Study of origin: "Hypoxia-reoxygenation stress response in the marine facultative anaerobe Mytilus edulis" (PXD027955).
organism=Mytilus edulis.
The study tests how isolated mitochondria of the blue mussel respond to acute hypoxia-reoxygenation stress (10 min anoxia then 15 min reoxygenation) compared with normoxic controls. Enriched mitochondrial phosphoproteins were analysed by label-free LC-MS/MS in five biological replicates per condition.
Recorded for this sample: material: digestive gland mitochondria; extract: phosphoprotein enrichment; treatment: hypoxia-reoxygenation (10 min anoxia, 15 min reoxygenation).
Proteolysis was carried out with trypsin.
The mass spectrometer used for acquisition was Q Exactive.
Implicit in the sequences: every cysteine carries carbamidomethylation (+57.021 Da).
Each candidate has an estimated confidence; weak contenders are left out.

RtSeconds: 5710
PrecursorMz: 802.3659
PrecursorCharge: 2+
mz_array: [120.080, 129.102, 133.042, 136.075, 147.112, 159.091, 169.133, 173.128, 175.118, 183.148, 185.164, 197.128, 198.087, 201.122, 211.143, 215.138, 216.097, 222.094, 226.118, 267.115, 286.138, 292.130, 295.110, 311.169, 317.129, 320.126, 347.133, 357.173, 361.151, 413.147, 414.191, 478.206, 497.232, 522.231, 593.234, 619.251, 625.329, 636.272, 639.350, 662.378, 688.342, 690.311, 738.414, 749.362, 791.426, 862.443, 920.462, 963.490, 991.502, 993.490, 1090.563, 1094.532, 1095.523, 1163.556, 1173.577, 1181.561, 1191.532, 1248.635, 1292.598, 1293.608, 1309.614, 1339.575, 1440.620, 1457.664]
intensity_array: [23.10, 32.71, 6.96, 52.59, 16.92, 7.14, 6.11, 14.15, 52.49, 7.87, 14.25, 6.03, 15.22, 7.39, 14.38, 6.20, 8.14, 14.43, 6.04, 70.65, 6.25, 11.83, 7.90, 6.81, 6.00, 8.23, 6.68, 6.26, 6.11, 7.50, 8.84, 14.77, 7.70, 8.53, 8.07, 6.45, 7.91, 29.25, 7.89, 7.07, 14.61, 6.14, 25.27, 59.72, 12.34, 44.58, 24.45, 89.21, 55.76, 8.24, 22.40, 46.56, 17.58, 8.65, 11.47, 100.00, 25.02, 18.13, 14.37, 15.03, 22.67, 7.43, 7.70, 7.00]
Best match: MYQSMTLLNTMDR
Reliability: 99%
Modified residues: none
Formula: C66H110N18O22S3
Mass error: -2.0 ppm
Share of listed intensity explained: 56%
Annotated peaks: y10 at 1181.561, y8 at 963.490, a2 at 267.115, y6 at 749.362, immonium Y at 136.075, y1 at 175.118, y9 at 1094.532, y7 at 862.443, y5 at 636.272, y11 at 1309.614, internal QS-H2O at 198.087, y11-NH3 isotope at 1293.608, y11-NH3 at 1292.598, internal YQ at 292.130, y10-H2O at 1163.556, y4 at 522.231, internal SMT at 320.126, internal QS at 216.097, b2 at 295.110, y5-NH3 at 619.251, internal TL at 215.138, internal TL-H2O at 197.128
Probably co-isolated: LGDAGTVAEETLSSVR (2+), giving b3 at 286.138, b4 at 357.173, y6 at 662.378, y7 at 791.426, y8 at 920.462, y9 at 991.502, y10 at 1090.563, y12 at 1248.635